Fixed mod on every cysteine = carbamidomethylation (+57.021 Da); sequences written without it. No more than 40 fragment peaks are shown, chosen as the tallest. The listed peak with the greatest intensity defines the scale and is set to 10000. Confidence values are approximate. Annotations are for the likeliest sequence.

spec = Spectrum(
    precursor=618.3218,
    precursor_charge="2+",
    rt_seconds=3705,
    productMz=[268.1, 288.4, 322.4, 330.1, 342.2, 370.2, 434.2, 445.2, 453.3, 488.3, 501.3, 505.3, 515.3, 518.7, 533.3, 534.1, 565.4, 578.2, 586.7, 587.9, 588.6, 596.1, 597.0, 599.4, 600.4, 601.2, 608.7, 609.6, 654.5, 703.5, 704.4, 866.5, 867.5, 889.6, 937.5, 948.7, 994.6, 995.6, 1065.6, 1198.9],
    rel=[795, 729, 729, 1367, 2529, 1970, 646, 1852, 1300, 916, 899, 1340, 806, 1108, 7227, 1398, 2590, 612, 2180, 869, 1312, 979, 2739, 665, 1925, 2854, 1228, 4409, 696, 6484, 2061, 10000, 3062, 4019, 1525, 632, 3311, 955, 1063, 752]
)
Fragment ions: 288.4 -> y2 +LR, 501.3 -> y4 +NV, 588.6 -> y5 +S, 703.5 -> y6 +N[Deamidated], 866.5 -> y7 +Y, 937.5 -> y8 +A, 994.6 -> y9 +G, 1065.6 -> y10 +A, 370.2 -> b5, 533.3 -> b6 +Y, 948.7 -> b10, 515.3 -> b6-H2O, 342.2 -> a5, 505.3 -> a6, 609.6 -> precursor-H2O 2+, 704.4 -> y6 isotope, 867.5 -> y7 isotope, 995.6 -> y9 isotope
Best match: GLAGAYN[Deamidated]SNVLR (prob. 0.98)
Molecular formula: C53H86N16O18; Calculated monoisotopic mass: 1234.6306 Da; Share of listed intensity explained: 61%; Bond coverage: 8 of 11; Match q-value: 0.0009; Protein match: ATP synthase gamma chain (atpG, A0A7W0BZI4); Species: Thermaerobacillus caldiproteolyticus; Neutral mass: 1234.629 Da

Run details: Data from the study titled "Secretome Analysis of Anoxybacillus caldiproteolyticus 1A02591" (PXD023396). In terms of species, the sample is from Thermaerobacillus caldiproteolyticus. Sample conditions: strain: 1A02591; material: culture supernatant (secretome); medium: casein medium (0.3% casein, 0.2% yeast extract, artificial seawater, pH 7.5); time: 12 h growth at 55°C; extract: TCA/acetone precipitated proteins, trypsin digest; genome: JAEILW000000000. For digestion, trypsin was used. Instrument: LTQ Orbitrap Elite, CID. The fragment scans are low resolution (about ±0.5 m/z).